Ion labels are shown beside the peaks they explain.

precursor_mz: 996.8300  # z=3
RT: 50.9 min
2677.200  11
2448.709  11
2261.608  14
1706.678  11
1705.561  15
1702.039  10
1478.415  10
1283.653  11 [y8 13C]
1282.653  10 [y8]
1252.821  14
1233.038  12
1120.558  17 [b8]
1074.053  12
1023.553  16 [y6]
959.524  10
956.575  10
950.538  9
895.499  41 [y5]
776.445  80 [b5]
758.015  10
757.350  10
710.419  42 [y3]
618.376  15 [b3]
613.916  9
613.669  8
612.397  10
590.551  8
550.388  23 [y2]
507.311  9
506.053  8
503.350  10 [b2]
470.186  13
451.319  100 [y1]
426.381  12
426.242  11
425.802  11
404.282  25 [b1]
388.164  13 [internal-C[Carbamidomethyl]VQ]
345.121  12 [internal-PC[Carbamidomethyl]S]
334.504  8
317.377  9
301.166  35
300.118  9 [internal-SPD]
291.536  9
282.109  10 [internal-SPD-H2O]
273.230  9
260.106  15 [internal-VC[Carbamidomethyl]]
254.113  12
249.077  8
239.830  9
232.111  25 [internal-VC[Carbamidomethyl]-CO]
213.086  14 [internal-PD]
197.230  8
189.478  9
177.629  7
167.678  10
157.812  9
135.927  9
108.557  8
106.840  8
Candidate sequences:
1) [TMTpro]-VVDGTPC[Carbamidomethyl]SPDSTSVC[Carbamidomethyl]VQGQC[Carbamidomethyl]VK[TMTpro], near certain
Modifications: a TMTpro tag on the N-terminus, carbamidomethylation on C7, carbamidomethylation on C15, carbamidomethylation on C20 and a TMTpro tag on K22; Precursor mass error: +1.1 ppm; Explained intensity: 53%; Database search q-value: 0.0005; Species: Homo sapiens

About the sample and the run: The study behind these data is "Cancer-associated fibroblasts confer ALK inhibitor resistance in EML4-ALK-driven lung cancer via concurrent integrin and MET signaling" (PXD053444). The biological material was derived from Homo sapiens. Sample conditions: run type: fraction series; extract: whole proteome (no phospho-enrichment); tmt channels: vehicle (DMSO) or ALK inhibitor (AL1), monoculture or coculture with fibroblasts, 4 replicates each; fraction: 11. Peptides were generated by digestion with trypsin. The measurements used Q Exactive as the mass spectrometer and HCD for fragmentation.